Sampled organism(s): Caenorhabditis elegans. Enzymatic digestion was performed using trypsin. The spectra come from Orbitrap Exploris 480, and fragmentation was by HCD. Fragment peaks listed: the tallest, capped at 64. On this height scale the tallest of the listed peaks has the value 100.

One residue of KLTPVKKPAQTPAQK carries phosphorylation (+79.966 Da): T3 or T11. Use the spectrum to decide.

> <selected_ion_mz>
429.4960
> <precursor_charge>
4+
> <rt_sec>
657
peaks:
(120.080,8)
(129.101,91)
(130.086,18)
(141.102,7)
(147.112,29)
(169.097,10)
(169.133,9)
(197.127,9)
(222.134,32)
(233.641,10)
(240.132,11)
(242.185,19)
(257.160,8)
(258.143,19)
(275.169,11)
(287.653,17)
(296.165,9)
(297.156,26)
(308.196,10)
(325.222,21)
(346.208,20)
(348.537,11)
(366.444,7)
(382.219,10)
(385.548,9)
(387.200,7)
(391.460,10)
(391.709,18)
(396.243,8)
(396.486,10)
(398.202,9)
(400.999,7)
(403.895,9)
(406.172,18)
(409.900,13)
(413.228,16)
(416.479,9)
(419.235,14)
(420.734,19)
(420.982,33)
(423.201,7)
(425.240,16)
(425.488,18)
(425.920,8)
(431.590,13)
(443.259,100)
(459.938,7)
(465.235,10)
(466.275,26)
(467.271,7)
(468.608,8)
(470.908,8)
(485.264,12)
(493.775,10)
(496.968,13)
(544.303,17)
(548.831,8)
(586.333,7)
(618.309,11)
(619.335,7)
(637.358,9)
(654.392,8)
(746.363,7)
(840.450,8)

The modification sits at T3, so the peptide is KLT[Phospho]PVKKPAQTPAQK. On the basis of y8 2+ at 420.734, y12 3+ at 431.590 and y5 at 544.303, the site that fits is T3, not T11.

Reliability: secure
Explained peaks: 147.112 [y1]; 275.169 [y2]; 346.208 [y3]; 443.259 [y4]; 222.134 [y4 2+]; 544.303 [y5]; 840.450 [y8]; 420.734 [y8 2+]; 548.831 [y10 2+]; 431.590 [y12 3+]; 242.185 [b2]; 423.201 [b3]; 348.537 [b9 3+]; 586.333 [b10 2+]; 129.101 [y1-H2O]; 130.086 [y1-NH3]; 257.160 [y2-H2O]; 258.143 [y2-NH3]; 325.222 [b3-H3PO4]; 406.172 [b3-NH3]; 425.240 [p-NH3 4+]; 141.102 [PA-CO internal]; 169.097 [PA internal]; 169.133 [PV-CO internal]; 197.127 [PV internal]; 297.156 [PAQ internal]; 398.202 [PAQT internal]; 425.488 [p-NH3 4+ 13C]